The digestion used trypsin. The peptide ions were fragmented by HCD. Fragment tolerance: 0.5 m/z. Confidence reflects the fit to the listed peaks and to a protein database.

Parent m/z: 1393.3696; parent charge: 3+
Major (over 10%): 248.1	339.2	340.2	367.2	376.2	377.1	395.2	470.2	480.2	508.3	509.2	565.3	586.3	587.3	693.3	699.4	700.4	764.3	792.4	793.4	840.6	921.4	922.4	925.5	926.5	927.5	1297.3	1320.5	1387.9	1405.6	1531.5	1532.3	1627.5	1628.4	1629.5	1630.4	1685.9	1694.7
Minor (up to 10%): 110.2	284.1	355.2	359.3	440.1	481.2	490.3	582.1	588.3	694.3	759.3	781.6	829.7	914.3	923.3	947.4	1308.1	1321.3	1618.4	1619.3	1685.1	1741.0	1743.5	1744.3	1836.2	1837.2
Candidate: GLSHLGQVEPVPWADAFAGPEDDLDLGPFSLPELPLQTK plus a sodium ion in place of a proton (+21.982 Da), site not determined [40%]
Measured neutral mass: 4177.087 Da
Assignments: y2 at 248.1, y3 at 376.2, y5 at 586.3, y6 at 699.4, y8 at 925.5, y28^2 at 1531.5, y30^2 at 1629.5, y32^2 at 1743.5, b4 at 395.2, b5 at 508.3, b6 at 565.3, b7 at 693.3, b8 at 792.4, b9 at 921.4, b16^2 at 829.7, b25^2 at 1320.5, b27^2 at 1405.6, b31^2 at 1627.5, b5-18 at 490.3, b31-18^2 at 1618.4, a4 at 367.2, a5 at 480.2, imm. H at 110.2, b5 iso1 at 509.2, y5 iso1 at 587.3, b7 iso1 at 694.3, y6 iso1 at 700.4, b8 iso1 at 793.4, b9 iso1 at 922.4, y8 iso1 at 926.5